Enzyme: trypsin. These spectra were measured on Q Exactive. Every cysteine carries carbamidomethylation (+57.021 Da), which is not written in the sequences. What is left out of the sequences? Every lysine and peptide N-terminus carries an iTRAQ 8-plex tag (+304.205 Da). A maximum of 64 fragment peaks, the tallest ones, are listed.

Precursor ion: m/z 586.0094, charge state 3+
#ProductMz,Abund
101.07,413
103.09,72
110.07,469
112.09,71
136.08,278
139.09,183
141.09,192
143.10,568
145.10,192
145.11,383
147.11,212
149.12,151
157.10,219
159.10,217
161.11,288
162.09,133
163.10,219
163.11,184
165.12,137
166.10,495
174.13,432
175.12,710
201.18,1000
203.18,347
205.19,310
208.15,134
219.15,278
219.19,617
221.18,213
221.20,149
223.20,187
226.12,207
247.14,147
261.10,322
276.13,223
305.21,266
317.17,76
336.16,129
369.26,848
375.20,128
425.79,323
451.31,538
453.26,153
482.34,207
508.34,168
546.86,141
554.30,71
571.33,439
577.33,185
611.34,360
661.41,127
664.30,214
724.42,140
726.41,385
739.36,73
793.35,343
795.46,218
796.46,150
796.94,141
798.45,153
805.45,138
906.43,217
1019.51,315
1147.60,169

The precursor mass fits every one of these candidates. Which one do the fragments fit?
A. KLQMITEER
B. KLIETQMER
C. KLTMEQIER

KLIETQMER, candidate B. Series b and y, matched ions: 5 for A, 10 for B and 5 for C.

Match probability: 0.98
Ions assigned:
m/z 101.07: immonium Q
m/z 112.09: immonium R-NH3
m/z 175.12: y1+
m/z 305.21: intact tag
m/z 369.26: b1++
m/z 425.79: b2++
m/z 482.34: b3++
m/z 546.86: b4++
m/z 661.41: b6++
m/z 664.30: y5+
m/z 793.35: y6+
m/z 906.43: y7+
m/z 1019.51: y8+